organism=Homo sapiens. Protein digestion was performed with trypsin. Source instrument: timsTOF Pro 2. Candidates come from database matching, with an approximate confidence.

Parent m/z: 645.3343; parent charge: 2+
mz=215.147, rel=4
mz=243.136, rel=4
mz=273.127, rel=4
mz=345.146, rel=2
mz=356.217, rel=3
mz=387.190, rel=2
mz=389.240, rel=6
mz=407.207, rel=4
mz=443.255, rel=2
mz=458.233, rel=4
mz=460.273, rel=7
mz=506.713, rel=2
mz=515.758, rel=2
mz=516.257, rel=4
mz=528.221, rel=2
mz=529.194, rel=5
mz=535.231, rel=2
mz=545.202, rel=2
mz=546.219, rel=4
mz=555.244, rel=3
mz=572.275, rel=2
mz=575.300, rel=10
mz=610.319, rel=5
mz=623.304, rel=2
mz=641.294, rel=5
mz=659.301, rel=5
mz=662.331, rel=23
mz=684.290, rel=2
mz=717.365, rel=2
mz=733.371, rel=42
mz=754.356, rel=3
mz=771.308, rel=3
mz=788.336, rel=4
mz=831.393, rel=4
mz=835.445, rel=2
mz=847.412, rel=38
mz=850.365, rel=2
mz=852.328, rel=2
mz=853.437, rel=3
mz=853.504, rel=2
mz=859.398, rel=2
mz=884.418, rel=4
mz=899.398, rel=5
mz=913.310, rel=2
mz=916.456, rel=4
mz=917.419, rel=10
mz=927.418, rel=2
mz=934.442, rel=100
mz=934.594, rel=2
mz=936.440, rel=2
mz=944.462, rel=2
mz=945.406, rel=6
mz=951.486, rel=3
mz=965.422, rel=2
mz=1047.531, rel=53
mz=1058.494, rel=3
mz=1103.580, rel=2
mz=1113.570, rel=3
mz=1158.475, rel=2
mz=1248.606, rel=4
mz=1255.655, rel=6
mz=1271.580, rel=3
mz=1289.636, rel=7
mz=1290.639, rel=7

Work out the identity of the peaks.
389.240 -> y3 | 460.273 -> y4 | 575.300 -> y5 | 662.331 -> y6 | 733.371 -> y7 | 847.412 -> y8 | 934.442 -> y9 | 1047.531 -> y10 | 243.136 -> b2 | 356.217 -> b3 | 443.255 -> b4 | 917.419 -> y9-NH3 | 515.758 -> y10-NH3++ | 610.319 -> b6-H2O

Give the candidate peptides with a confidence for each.
ELISNASDALEK - 0.99

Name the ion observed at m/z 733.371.
The ion observed at m/z 733.371 is y7. It represents the last 7 residues (ASDALEK), charge 1+.

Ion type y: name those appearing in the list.
y3, y4, y5, y6, y7, y8, y9 and y10.

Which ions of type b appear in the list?
b2, b3 and b4.

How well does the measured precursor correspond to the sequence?
The calculated value is m/z 645.3328, and the resulting error is +2.3 ppm.